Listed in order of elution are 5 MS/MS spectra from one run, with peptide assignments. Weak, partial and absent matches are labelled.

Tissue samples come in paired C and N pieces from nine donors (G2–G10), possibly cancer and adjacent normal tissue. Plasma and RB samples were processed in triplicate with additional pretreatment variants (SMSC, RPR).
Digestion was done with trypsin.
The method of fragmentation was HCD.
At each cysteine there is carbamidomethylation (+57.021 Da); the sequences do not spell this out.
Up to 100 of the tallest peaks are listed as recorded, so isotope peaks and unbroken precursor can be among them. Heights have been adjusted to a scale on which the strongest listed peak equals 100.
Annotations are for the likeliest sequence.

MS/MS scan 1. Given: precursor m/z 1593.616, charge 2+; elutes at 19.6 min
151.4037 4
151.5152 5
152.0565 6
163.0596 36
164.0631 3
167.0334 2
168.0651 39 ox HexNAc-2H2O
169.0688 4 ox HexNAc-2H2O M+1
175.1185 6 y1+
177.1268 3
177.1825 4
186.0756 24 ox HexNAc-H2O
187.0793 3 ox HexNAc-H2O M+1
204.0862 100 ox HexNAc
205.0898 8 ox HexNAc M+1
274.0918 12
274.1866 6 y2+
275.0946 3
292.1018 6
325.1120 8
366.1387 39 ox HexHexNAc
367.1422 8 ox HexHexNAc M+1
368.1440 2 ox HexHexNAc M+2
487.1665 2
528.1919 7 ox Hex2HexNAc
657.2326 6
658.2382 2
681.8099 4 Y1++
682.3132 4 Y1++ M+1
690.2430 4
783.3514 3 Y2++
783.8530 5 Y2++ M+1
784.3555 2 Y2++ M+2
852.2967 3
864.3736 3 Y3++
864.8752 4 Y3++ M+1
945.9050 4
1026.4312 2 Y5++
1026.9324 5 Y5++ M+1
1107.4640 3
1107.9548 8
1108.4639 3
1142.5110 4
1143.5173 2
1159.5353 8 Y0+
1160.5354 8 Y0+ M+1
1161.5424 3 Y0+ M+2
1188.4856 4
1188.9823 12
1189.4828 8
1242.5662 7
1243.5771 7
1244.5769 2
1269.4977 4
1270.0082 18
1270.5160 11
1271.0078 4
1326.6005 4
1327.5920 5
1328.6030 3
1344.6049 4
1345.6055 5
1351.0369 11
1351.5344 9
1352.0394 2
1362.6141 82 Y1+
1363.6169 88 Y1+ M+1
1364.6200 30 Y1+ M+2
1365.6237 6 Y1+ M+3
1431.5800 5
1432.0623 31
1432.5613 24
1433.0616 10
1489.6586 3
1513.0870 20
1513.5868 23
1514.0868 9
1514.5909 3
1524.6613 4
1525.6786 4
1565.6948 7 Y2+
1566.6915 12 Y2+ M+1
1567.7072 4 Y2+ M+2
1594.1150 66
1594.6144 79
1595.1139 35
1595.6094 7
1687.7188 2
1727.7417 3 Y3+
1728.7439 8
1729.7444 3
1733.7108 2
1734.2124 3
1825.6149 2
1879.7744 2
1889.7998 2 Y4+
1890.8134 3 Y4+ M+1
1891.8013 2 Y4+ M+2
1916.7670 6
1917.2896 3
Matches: {"YGYANTSEVR carrying about 2027 Da of N-glycan of unsettled composition": 0.90}

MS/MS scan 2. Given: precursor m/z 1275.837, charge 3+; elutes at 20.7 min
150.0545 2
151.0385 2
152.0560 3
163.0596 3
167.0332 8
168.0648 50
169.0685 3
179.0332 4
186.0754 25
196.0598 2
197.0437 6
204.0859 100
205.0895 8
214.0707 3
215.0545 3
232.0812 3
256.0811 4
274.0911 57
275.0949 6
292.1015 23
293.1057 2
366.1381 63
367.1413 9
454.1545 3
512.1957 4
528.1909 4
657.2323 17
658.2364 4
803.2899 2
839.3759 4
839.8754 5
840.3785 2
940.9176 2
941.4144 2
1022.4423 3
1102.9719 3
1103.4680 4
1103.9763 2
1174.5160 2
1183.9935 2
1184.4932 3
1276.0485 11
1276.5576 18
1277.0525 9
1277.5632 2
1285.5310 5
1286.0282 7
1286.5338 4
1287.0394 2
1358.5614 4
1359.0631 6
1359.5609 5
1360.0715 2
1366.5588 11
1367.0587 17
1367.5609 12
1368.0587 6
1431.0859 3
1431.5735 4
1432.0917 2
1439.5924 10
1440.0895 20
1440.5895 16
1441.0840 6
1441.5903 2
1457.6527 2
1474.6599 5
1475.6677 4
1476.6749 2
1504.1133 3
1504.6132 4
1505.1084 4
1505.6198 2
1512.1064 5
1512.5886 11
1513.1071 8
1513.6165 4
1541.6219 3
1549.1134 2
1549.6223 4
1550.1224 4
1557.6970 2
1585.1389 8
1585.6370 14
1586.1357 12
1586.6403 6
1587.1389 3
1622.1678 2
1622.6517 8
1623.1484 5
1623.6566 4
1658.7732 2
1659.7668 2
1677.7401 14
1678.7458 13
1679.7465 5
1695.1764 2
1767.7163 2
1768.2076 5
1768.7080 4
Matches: no reliable match

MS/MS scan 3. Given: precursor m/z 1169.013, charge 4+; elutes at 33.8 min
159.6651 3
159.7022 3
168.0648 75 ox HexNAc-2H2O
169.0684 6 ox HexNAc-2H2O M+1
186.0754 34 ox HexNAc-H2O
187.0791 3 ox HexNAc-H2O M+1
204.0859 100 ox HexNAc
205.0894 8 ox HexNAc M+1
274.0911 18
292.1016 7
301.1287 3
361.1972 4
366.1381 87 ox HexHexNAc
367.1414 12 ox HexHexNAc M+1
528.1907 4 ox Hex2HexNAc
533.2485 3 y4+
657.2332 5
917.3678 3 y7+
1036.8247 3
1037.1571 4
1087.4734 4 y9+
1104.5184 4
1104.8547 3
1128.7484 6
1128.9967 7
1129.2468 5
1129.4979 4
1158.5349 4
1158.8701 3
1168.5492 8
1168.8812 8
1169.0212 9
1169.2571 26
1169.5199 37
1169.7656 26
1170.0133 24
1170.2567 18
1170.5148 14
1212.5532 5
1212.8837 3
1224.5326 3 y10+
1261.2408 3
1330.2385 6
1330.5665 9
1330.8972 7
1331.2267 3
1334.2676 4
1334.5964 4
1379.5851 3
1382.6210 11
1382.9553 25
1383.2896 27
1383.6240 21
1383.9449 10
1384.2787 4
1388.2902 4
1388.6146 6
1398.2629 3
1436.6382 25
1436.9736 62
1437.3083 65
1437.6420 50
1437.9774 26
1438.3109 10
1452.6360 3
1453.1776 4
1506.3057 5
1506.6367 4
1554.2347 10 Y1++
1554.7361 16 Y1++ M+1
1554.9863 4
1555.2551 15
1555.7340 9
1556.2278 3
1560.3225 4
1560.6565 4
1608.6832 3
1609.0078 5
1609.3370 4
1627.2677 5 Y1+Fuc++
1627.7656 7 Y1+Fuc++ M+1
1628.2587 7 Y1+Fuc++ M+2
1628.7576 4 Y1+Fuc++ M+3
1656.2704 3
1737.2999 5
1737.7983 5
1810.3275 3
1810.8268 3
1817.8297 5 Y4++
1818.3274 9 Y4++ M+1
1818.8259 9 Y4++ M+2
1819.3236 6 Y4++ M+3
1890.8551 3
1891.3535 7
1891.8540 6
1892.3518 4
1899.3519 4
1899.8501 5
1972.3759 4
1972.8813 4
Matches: {"IQGEEIVFHDLNLTAHGISHCPTCR, glycosylated (about 1769 Da of glycan, composition uncertain)": 0.90}

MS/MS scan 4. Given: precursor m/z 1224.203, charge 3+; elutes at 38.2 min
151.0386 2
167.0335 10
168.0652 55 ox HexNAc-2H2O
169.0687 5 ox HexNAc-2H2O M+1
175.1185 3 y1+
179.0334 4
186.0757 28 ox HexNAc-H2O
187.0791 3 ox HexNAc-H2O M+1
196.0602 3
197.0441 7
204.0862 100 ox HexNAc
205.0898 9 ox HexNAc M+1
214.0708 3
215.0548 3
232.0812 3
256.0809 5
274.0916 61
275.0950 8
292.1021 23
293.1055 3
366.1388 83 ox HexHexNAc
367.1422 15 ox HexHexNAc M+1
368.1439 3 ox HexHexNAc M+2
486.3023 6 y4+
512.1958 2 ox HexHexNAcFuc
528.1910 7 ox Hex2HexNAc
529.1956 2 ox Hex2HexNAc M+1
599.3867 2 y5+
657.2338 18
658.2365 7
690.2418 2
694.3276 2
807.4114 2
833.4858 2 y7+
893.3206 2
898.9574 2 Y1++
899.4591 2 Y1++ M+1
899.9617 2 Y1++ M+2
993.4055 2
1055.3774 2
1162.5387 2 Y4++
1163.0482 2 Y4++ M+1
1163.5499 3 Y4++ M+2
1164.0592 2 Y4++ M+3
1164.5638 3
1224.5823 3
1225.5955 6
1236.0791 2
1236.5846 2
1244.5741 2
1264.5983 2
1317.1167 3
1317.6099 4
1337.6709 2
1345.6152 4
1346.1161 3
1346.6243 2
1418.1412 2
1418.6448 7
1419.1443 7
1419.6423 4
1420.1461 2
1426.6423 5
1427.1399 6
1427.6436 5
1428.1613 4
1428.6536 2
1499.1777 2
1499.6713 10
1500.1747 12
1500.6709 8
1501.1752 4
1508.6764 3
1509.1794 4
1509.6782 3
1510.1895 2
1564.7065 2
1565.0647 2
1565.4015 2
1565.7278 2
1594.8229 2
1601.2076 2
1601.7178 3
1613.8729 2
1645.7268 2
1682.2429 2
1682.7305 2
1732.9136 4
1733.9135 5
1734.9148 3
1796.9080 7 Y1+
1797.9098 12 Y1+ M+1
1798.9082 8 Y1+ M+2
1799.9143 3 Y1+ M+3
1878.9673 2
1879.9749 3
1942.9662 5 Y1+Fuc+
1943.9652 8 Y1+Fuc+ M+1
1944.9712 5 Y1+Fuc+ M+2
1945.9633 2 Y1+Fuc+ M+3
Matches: {"M(ox)IENGSLSFLPTLR with an N-glycan of about 2077 Da, composition not settled": 0.90}

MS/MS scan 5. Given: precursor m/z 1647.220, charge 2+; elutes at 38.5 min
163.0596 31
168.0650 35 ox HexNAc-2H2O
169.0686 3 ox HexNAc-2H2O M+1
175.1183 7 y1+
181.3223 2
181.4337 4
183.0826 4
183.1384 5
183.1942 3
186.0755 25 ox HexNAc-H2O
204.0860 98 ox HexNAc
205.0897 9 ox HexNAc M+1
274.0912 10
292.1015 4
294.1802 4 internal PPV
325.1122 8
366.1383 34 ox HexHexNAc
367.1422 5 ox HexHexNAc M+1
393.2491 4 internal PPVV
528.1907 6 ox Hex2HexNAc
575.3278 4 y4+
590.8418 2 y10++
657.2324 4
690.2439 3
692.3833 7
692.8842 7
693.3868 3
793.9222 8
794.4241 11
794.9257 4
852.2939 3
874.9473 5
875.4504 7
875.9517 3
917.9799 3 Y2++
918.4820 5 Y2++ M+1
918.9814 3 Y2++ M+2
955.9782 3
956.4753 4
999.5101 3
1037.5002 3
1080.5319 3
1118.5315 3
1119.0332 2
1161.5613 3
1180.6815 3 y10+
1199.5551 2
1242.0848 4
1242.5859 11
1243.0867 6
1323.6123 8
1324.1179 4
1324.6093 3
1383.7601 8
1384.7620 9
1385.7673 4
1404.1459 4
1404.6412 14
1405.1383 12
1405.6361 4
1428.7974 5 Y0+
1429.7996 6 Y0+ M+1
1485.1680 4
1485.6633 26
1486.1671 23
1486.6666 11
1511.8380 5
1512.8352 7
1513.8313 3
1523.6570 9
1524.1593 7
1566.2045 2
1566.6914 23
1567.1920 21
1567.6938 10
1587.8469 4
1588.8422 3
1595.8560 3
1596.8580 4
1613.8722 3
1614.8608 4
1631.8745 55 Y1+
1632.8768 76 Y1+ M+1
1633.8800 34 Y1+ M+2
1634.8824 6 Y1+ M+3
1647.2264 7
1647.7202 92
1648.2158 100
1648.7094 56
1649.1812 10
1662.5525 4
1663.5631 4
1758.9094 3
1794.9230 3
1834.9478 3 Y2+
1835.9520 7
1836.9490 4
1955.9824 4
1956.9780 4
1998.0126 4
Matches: {"FTPPVVNVTWLR plus an N-glycan near 1865 Da; its composition is open": 0.90}